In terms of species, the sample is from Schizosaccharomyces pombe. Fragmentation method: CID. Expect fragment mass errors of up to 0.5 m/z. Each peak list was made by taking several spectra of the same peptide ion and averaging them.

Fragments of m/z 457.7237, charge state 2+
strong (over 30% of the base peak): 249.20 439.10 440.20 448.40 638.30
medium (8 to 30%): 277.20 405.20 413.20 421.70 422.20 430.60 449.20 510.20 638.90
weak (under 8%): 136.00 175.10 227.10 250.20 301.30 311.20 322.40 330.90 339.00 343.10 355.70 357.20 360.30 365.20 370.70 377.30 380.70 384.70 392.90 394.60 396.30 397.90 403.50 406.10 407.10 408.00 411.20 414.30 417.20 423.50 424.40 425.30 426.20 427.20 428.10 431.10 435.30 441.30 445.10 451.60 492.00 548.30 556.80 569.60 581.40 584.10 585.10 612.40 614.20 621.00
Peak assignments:
| m/z | ion |
|---|---|
| 175.10 | y1 |
| 510.20 | y4 |
| 638.30 | y6 |
| 277.20 | b2 |
| 405.20 | b4 |
| 249.20 | a2 |
| 448.40 | precursor-H2O^2 |
Best hit: YIGASTM[Oxidation]R - very strong
PTMs: oxidation on M7; Calculated mass: 913.4328 Da; Backbone bonds with an ion: 3 of 7